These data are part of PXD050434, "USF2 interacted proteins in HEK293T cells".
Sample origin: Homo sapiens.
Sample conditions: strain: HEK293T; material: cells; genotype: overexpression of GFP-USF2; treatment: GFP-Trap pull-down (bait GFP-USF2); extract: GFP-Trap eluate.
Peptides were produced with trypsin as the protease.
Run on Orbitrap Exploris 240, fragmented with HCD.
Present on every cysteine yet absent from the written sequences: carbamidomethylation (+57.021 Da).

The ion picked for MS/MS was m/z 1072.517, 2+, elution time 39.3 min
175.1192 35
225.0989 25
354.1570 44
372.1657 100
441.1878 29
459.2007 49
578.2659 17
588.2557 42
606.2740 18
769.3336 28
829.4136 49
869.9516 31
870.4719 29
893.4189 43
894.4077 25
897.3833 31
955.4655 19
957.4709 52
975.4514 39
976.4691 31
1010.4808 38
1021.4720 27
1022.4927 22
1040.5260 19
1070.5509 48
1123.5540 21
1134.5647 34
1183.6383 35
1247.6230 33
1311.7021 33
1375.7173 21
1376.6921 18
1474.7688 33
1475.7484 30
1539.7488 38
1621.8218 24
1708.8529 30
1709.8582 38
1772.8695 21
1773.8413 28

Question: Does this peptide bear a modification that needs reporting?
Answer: Yes. Modification entry: oxidation on M16.

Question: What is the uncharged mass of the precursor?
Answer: 2143.019 Da, where the mass equals 2 times (m/z − 1.00728).

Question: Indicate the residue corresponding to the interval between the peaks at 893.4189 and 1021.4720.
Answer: Here the gap is 128.0531, a match for glutamine (Q) with its residue mass of 128.0586.

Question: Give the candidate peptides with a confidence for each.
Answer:
1) SFHSFYQLLQGGSEQM(ox)LR | almost certain

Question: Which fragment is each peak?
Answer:
y1	175.12
y8	893.42
y9	1021.47
y10	1134.56
y11	1247.62
y12	1375.72
y15	1772.87
y16 2+	955.47
b3	372.17
b4	459.20
b5	606.27
b6	769.33
b7	897.38
b8	1010.48
b9	1123.55
y8-CH4SO	829.41
y12-CH4SO	1311.70
y13-CH4SO	1474.77
b3-H2O	354.16
b4-H2O	441.19
b5-H2O	588.26
b17-H2O 2+	976.47
parent-CH4SO 2+	1040.53
HS internal	225.10